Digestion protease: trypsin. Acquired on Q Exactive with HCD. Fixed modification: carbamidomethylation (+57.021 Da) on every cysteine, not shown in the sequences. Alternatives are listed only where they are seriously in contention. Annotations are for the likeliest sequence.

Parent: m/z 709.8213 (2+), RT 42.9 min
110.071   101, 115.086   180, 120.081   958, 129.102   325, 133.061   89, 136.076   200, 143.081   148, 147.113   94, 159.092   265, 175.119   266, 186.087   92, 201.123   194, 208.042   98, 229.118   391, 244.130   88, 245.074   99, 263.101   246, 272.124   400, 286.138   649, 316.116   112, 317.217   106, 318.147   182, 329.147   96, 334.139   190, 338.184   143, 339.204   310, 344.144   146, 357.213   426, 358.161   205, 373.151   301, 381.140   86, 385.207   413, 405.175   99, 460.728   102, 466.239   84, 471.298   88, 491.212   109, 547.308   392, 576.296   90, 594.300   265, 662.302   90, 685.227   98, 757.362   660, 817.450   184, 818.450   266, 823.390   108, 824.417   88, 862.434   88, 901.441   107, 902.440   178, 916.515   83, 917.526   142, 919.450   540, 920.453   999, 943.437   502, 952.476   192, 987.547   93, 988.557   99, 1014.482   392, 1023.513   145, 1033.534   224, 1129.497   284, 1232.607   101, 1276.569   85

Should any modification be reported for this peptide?
No modifications to list.

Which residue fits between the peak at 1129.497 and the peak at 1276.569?
The residue mass of phenylalanine (F) is 147.068, which matches the gap of 147.072.

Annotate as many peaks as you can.
175.119 -> y1 +R; 338.184 -> y2 +Y; 466.239 -> y3 +Q; 594.300 -> y4 +Q; 757.362 -> y5 +Y; 943.437 -> y6 +W; 1014.482 -> y7 +A; 1129.497 -> y8 +D; 1276.569 -> y9 +F; 143.081 -> b2 +AA; 405.175 -> b4 +FD; 662.302 -> b6 +AW; 115.086 -> a2; 334.139 -> int(AFD); 373.151 -> int(DAW); 120.081 -> imm(F); 136.076 -> imm(Y); 159.092 -> imm(W)

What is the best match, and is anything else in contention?
AAFDAWYQQYR (0.90)

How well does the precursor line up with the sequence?
The m/z should be 709.8280 in theory, so the error is -9.5 ppm.

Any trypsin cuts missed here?
No.